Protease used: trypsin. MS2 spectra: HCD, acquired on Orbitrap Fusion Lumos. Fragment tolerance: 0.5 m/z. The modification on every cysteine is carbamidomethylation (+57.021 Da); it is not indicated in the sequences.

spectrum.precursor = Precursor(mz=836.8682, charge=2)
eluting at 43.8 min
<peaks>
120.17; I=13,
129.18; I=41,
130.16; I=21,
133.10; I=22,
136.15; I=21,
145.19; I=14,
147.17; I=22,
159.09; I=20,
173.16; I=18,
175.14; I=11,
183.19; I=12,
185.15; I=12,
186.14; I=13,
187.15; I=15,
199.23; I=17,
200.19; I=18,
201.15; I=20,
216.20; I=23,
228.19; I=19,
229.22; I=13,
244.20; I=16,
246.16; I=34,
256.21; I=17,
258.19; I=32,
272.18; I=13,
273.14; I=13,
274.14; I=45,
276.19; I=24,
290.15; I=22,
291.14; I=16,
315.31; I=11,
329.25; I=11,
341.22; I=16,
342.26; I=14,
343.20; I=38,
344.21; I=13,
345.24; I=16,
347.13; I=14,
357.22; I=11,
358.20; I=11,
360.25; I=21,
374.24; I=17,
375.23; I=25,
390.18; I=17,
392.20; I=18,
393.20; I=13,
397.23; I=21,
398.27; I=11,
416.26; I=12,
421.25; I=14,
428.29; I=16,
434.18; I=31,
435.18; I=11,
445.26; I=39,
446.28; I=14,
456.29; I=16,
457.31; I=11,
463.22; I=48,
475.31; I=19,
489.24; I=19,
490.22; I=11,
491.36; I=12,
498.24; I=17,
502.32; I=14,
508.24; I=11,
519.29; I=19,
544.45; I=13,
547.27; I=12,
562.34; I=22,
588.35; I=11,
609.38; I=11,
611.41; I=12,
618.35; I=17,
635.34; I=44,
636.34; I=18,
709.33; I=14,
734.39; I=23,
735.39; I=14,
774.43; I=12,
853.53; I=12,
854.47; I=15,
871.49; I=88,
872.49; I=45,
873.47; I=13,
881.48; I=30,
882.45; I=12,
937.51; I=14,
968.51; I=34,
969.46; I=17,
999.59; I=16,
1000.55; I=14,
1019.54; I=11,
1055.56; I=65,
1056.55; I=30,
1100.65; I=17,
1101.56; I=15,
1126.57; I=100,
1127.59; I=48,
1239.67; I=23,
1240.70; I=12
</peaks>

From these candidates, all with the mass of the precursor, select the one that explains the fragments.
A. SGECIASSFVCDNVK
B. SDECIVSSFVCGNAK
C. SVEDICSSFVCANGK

SGECIASSFVCDNVK, choice A. Matched fragment ions of the b and y series: 16 for A, 5 for B and 6 for C.

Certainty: high, 99%
Annotated peaks:
mz,ion
1126.57,y10
1055.56,y9
1127.59,y10 13C
274.14,b3
635.34,y5
129.18,y1-H2O
343.20,y3-NH3
246.16,a3 or y2
968.51,y8
434.18,b4
881.48,y7
1056.55,y9 13C
734.39,y6
1239.67,y11
147.17,y1
360.25,y3
475.31,y4
519.29,a5
228.19,y2-H2O
636.34,y5 13C
969.46,y8 13C
618.35,b6
256.21,b3-H2O
145.19,b2
735.39,y6 13C
120.17,imm. F
882.45,y7 13C
416.26,b4-H2O
1240.70,y11 13C
547.27,b5
774.43,b8-H2O
435.18,b4 13C